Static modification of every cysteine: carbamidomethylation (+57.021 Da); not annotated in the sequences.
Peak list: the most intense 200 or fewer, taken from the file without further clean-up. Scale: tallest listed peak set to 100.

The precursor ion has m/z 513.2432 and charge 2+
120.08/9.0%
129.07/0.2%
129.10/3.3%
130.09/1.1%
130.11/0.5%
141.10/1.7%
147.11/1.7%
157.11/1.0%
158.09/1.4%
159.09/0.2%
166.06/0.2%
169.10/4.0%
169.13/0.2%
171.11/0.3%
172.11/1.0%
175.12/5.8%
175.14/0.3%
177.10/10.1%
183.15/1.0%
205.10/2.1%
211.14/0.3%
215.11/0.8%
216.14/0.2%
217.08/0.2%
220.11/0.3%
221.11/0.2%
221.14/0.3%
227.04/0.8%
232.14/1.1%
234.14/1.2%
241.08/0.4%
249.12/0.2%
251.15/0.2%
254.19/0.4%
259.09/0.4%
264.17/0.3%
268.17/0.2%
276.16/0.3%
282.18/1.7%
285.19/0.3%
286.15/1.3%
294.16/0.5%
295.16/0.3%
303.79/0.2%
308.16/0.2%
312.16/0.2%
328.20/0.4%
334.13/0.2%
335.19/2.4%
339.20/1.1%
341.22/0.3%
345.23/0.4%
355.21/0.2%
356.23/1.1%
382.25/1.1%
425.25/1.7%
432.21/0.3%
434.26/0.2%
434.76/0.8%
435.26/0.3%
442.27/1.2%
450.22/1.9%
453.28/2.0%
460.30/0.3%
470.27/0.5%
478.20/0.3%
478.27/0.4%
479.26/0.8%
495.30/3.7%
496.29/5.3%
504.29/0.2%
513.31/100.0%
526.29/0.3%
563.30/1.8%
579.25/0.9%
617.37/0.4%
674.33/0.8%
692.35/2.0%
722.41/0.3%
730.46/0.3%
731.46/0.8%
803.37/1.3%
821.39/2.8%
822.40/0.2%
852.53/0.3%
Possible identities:
* GFEELDTSK: 99%
Formula: C44H68N10O18; Theoretical neutral mass: 1024.4713 Da; Precursor mass error: +0.5 ppm; Bond coverage: 7 of 8; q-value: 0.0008; Protein match: 2-dehydro-3-deoxyphosphooctonate aldolase (kdsA, Q8XDE7); Residues: 276-284; Order not fixed by the main ion series: G1-F2
Explained peaks: 177.10 = a2, 120.08 = imm F, 129.10 = y1-H2O, 821.39 = y7, 335.19 = y3, 205.10 = b2, 692.35 = y6, 450.22 = y4, 563.30 = y5, 147.11 = y1, 803.37 = y7-H2O, 234.14 = y2, 130.09 = y1-NH3, 130.11 = y1-H2O iso1, 259.09 = int EE, 241.08 = int EE-H2O, 432.21 = y4-H2O, 822.40 = y7 iso1, 217.08 = int DT, 216.14 = y2-H2O

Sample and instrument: The biological material was derived from Escherichia coli. Sample conditions: strain: JW0336 (Keio collection, lacI deletion); material: affinity-purified Pdu microcompartments; treatment: L-arabinose induction; dose: 0.4% L-arabinose; time: 1 h induction; medium: M9 minimal medium with 0.2% glucose; extract: SDS-PAGE gel band tryptic digest; method: nanoLC C18, solariX XR FT-ICR, HCD MS/MS. The digest was prepared with trypsin. Fragmented using HCD.